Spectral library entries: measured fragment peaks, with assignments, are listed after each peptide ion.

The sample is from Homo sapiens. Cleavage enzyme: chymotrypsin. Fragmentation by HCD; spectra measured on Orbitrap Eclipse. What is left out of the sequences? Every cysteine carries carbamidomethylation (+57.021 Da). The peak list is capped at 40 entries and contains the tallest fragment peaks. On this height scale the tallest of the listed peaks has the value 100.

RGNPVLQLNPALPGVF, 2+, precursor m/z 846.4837
129.101 8
155.081 52 int PG
166.085 5 y1+
169.096 10 int PA
173.128 5
181.565 13
226.154 23
228.134 7 int LN
254.149 59 int PGV
265.154 14 y2+
282.182 7 int PAL
339.235 5
356.195 5 int QLN
373.223 5
383.223 6
419.229 75 y4+
439.764 7 b8++
496.787 12 b9++
524.293 14 b5+
532.312 4 y5+
545.312 11 b10++
563.806 5
572.317 4 b11-NH3++
637.379 14 b6+
765.438 21 b7+
850.528 6 a8+
878.522 13 b8+
964.566 8 a9+
975.541 5 b9-NH3+
992.565 59 b9+
1132.660 18 a11+
1144.634 5
1160.657 36 b11+
1228.724 7
1245.743 99 a12+
1246.420 5
1246.746 100 a12+ iso1
1257.694 15
1273.738 83 b12+
1274.741 85 b12+ iso1
Confidence: firm, 99%

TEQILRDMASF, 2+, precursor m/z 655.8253
120.080 22 immonium F
132.101 26
133.042 18
166.086 27 y1+
201.086 21
203.102 16 a2+
203.138 35
223.155 12
231.097 13 b2+
235.107 22 y2-H2O+
240.097 16
251.150 33
253.118 22 y2+
258.108 16
263.103 15
263.138 86
281.070 100
284.160 12
326.184 13
366.159 12
390.705 32
394.154 72
454.735 15
490.253 21
527.148 44
530.259 14
552.292 31
555.143 33
651.360 60
658.319 12
780.402 36
839.408 22 y7+
858.397 16
908.460 36
952.491 20 y8+
979.495 30
1030.530 12 a9+
1058.525 28 b9+
1080.543 29 y9+
1108.537 30
Confidence: firm, 99%

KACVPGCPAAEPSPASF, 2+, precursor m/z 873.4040
129.102 12
141.102 19 int PA-CO
166.086 11 y1+
169.097 40 int PA
181.570 19
185.092 16 int PS
228.134 10
235.107 8 y2-H2O+
238.117 9 int SPA-H2O
253.118 28 y2+
256.129 45 int SPA
260.108 9 int CV
300.155 11
315.112 30 int PGC
331.145 9 int ACV
353.182 17 int PSPA
369.176 20 int PAAE
403.198 13 y4-H2O+
421.209 100 y4+
431.244 23 a4+
459.239 39 b4+
463.224 9
482.260 14
483.206 10
500.270 14
508.240 9 y5+
554.242 19 int PGCPAA
605.294 47 y6+
682.338 12
683.284 42
745.347 9 a7+
773.344 35 b7+
867.372 11
941.448 9
942.437 9
1012.473 19 b10+
1113.513 10 a11+
1141.514 59 b11+
1307.587 13 b13-H2O+
1325.595 28 b13+
Confidence: firm, 99%

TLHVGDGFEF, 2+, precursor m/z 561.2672
120.081 100 immonium F
129.102 9
159.092 9
166.086 92 y1+
187.144 6 a2+
188.071 10
201.123 6
205.097 20 int GF
226.082 15
229.155 12
231.113 21
237.135 8 int HV
244.093 46
277.119 58 y2-H2O+
294.147 6
311.172 6
318.182 18
339.167 7
352.199 53 b3+
357.178 8
391.205 5
400.209 20
409.184 8 int HVGD
451.267 24 b4+
480.225 12
498.235 5
508.287 6 b5+
585.280 6
613.273 7
623.314 15 b6+
662.329 7 b7-H2O+
680.338 47 b7+
728.337 5
742.318 13
781.397 5
799.410 32 a8+
809.395 9 b8-H2O+
827.405 58 b8+
928.453 10 a9+
956.447 38 b9+
Confidence: firm, 99%